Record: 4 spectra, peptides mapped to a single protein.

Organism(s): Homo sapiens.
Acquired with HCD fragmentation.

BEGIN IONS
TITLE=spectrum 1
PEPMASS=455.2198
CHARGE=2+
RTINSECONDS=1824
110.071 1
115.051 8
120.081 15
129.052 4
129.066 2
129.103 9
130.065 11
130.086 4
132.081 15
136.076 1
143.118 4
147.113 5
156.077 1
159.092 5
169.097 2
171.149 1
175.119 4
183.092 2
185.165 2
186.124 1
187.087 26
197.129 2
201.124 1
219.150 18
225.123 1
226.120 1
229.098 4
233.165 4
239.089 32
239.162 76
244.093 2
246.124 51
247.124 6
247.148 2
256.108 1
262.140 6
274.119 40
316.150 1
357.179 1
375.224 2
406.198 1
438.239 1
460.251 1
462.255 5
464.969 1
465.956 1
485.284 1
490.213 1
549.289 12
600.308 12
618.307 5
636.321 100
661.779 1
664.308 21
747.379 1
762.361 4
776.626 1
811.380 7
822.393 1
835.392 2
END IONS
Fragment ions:
  636.321 y6
  246.124 a2
  274.119 b2
  549.289 y5
  129.103 y1-H2O
  262.140 y2
  618.307 y6-H2O
  462.255 y4
  147.113 y1
  159.092 W immonium
  130.086 y1-NH3
  375.224 y3
  822.393 y7
  201.124 internal SL
  316.150 internal SLD
  256.108 b2-H2O
Sequence: SWSSSLDK
Estimated probability: 99%
Not ruled out: none found

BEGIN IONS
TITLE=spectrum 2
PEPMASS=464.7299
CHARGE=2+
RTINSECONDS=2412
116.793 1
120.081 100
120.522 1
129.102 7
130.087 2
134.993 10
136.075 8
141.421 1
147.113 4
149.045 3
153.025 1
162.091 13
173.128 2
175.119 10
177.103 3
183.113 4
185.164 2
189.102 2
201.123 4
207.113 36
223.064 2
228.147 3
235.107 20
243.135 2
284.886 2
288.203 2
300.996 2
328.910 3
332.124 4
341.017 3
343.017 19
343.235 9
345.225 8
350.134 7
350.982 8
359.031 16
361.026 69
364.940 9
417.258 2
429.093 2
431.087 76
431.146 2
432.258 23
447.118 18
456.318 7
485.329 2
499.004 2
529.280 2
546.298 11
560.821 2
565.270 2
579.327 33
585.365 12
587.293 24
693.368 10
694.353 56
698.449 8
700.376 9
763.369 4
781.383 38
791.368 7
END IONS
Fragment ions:
  120.081 F immonium
  694.353 y6
  781.383 y7
  207.113 a2
  579.327 y5
  432.258 y4
  235.107 b2
  175.119 y1
  345.225 y3
  350.134 b3
  332.124 b3-H2O
  763.369 y7-H2O
  288.203 y2
Sequence: FSDFSGLR
Estimated probability: 99%
Not ruled out: none found

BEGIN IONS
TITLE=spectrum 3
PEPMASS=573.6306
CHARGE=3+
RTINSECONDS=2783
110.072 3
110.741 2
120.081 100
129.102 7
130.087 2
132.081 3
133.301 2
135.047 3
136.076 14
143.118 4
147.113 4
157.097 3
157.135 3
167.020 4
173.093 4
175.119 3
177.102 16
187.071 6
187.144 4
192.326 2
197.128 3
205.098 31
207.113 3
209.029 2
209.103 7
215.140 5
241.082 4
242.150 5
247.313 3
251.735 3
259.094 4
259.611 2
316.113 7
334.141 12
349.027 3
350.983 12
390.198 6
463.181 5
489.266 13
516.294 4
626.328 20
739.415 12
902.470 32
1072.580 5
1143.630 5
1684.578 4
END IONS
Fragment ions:
  120.081 F immonium
  902.470 y7
  205.098 b2
  626.328 y5
  177.102 a2
  136.076 Y immonium
  489.266 y4
  739.415 y6
  334.141 b3
  316.113 internal GEE
  129.102 y1-H2O
  187.071 internal GE
  390.198 y3
  463.181 b4
  1143.630 y10
  242.150 internal LAG
  1072.580 y9
  147.113 y1
  241.082 internal EE-H2O
  259.094 internal EE
  110.072 H immonium
  130.087 y1-NH3
Sequence: FGEELAGIYLHVNEK
Estimated probability: 99%
Not ruled out: none found

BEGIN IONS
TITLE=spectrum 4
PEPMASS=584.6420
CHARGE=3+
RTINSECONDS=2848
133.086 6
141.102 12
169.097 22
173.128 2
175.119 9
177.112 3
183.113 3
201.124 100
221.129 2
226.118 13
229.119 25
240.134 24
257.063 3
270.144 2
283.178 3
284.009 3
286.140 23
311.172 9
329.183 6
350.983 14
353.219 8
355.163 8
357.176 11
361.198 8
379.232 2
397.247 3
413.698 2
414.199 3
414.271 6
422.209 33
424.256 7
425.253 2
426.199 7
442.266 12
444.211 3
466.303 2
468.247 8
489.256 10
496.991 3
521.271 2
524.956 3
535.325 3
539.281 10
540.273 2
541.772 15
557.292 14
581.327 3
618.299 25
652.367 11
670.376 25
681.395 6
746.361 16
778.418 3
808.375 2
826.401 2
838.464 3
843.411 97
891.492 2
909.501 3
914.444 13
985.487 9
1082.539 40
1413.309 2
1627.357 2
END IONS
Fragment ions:
  201.124 a2
  843.411 y6
  1082.539 y9
  422.209 y6^2+
  618.299 y4
  229.119 b2
  670.376 b7
  240.134 internal PAA
  286.140 b3
  169.097 internal PA
  746.361 y5
  541.772 y9^2+
  557.292 b6
  226.118 internal PQ
  914.444 y7
  141.102 internal PA-CO
  652.367 b7-H2O
  357.176 b4
  539.281 b6-H2O
  489.256 y3
  175.119 y1
  985.487 y8
  355.163 internal PQE
  361.198 y2
  353.219 internal LPAA
  426.199 b5-H2O
  329.183 a4
  838.464 b9
  909.501 b10
  444.211 b5
  413.698 y6-NH3^2+
  891.492 b10-H2O
Sequence: DLGASLLPAAPQEQWR
Estimated probability: 99%
Not ruled out: none found

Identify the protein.
Zinc finger protein 18 (ZNF18, P17022).

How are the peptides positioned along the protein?
DLGASLLPAAPQEQWR (211-226), FGEELAGIYLHVNEK (266-280), FSDFSGLR (473-480), SWSSSLDK (530-537).

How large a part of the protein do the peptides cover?
The protein has 549 residues and they cover 47 of them (9%).